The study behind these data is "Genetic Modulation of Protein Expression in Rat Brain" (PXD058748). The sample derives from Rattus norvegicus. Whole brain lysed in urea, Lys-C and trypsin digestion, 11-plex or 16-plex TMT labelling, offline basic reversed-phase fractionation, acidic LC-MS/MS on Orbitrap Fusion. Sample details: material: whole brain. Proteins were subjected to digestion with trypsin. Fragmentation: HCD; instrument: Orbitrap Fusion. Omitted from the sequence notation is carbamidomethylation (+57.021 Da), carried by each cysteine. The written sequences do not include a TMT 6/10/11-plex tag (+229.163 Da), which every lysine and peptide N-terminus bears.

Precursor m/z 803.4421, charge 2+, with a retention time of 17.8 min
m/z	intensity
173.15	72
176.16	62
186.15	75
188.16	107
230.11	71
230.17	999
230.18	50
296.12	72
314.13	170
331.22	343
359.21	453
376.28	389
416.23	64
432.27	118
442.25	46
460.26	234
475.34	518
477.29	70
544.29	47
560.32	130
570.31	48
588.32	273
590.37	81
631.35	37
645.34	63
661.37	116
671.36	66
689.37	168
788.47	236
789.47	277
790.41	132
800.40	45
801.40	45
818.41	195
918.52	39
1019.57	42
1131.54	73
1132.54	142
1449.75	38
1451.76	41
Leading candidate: ETQTEPTDVK [secure]
Monoisotopic mass: 1604.8663 Da | Error: +2.1 ppm | Backbone bonds with an ion: 8 of 9 | From protein: Breast carcinoma-amplified sequence 1 homolog (Bcas1, Q3ZB98) | Location: 422-431 | Taxon: Rattus norvegicus | Precursor neutral mass: 1604.870 Da | Order not fixed by the main ion series: P6-T7
Interpreted peaks:
230.11	internal-TQ
230.17	intact tag
296.12	internal-PTD-H2O
314.13	internal-PTD
331.22	a1
359.21	b1
376.28	y1
432.27	a2
442.25	b2-H2O
460.26	b2
475.34	y2
560.32	a3
570.31	b3-H2O
588.32	b3
590.37	y3
661.37	a4
671.36	b4-H2O
689.37	b4
788.47	y5
790.41	a5
800.40	b5-H2O
801.40	b5-H2O isotope
818.41	b5
1131.54	b8